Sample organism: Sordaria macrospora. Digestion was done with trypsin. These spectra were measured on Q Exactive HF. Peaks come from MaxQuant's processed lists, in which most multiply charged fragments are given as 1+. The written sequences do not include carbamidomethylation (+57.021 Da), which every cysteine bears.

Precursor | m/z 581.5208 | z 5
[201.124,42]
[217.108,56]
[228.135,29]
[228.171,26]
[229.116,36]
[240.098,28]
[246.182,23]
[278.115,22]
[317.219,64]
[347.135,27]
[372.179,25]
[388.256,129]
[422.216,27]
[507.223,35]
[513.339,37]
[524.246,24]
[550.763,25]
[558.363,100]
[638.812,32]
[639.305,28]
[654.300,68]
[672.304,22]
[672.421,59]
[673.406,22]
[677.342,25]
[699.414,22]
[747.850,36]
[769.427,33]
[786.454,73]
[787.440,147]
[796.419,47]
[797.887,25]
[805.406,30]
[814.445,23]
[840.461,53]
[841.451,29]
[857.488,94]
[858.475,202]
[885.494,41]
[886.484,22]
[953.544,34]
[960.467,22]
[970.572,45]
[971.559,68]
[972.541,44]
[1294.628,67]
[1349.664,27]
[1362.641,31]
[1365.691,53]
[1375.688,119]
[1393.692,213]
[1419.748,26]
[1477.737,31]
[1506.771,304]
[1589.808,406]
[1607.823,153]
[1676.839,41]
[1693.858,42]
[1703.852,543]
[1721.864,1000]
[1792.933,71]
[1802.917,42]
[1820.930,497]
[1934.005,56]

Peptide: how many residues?
Residue count: 28.

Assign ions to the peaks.
int(TV) at 201.124 | b2 at 228.171 | y2 at 246.182 | y3 at 317.219 | y4 at 388.256 | y6 at 558.363 | b12-H2O^2 at 638.812 | b12-NH3^2 at 639.305 | y14^2 at 699.414 | y8-NH3 at 769.427 | y8 at 786.454 | y9-NH3 at 840.461 | y9 at 857.488 | y10-NH3 at 953.544 | y10 at 970.572 | b12 at 1294.628 | a13 at 1365.691 | b13-H2O at 1375.688 | b13 at 1393.692 | b14 at 1506.771 | b15-H2O at 1589.808 | b15 at 1607.823 | b16-H2O at 1703.852 | b16 at 1721.864 | a17 at 1792.933 | b17-H2O at 1802.917 | b17 at 1820.930 | b18 at 1934.005

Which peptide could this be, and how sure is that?
VKDFVASHDGHTVITNVLIANNGIAAVK (confidence 0.99)

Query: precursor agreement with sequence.
theoretical_mz=581.5206; error=+0.4 ppm.

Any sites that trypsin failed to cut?
The missed-cleavage count is 1, with no cut after K2.

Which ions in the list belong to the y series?
y2, y3, y4, y6, y8, y9, y10 and y14.